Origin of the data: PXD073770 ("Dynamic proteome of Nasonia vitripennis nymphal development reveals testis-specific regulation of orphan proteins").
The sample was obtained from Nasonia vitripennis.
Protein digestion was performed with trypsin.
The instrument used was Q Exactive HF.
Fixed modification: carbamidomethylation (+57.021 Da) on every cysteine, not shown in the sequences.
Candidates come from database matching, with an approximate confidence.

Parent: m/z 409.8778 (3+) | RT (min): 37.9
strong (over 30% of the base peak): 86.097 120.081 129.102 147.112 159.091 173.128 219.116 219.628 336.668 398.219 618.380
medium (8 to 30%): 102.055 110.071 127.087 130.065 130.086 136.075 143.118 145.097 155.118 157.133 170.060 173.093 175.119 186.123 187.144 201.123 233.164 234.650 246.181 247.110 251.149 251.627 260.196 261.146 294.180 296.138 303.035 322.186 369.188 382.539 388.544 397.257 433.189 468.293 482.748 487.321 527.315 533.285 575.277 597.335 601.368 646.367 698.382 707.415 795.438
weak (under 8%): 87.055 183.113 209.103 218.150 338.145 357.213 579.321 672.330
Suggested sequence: M(ox)VWPTEAHLK
Estimated confidence: 99%
Modifications: oxidation on M1
Chemical formula: C56H86N14O15S
Calculated mass: 1226.6118 Da
Mass error: -0.2 ppm
Explained intensity: 49%
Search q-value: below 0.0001
Protein match: Nucleoside diphosphate kinase (A0A7M7GFR3)
Protein's organism: Nasonia vitripennis
Assigned peaks:
86.097,imm(L/I)
102.055,imm(E)
110.071,imm(H)
129.102,y(1)-H2O
130.086,y(1)-NH3
147.112,y(1)
159.091,imm(W)
183.113,b(2)-CH4SO
219.116,a(2)
234.650,y(4)(2+)
247.110,b(2)
260.196,y(2)
322.186,int AHL
338.145,int EAH
388.544,p-CH4SO(3+)
397.257,y(3)
398.219,y(7)(2+)
433.189,b(3)
468.293,y(4)
482.748,y(8)-NH3(2+)
579.321,y(5)-H2O
597.335,y(5)
698.382,y(6)
795.438,y(7)